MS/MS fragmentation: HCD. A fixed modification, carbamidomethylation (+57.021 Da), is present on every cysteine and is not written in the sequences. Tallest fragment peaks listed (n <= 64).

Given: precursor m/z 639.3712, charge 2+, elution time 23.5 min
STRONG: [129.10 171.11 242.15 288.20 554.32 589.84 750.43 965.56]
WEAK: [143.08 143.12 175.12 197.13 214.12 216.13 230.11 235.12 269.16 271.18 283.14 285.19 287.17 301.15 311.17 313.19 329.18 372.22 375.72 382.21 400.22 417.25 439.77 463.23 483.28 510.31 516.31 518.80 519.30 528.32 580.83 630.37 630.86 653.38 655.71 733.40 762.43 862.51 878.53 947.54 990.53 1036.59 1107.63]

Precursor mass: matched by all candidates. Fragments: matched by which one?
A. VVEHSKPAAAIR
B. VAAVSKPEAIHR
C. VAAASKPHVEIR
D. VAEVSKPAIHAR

Answer: C
In terms of matched b and y ions, the counts are 4 for A, 8 for B, 23 for C and 5 for D.

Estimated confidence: 99%
Peak identities: 175.12 y1, 288.20 y2, 417.25 y3, 516.31 y4, 653.38 y5, 750.43 y6, 375.72 y6 2+, 878.53 y7, 439.77 y7 2+, 965.56 y8, 483.28 y8 2+, 1036.59 y9, 518.80 y9 2+, 1107.63 y10, 554.32 y10 2+, 589.84 y11 2+, 171.11 b2, 242.15 b3, 313.19 b4, 400.22 b5, 528.32 b6, 762.43 b8, 990.53 b10, 271.18 y2-NH3, 733.40 y6-NH3, 947.54 y8-H2O, 580.83 y11-H2O 2+, 382.21 b5-H2O, 510.31 b6-H2O, 143.12 a2, 285.19 a4, 372.22 a5, 630.37 precursor-H2O 2+, 630.86 precursor-NH3 2+, 143.08 internal AA, 214.12 internal AAA, 216.13 internal SK, 230.11 internal AAS, 235.12 internal PH, 269.16 internal ASK-H2O, 287.17 internal ASK, 301.15 internal AAAS, 463.23 internal PHVE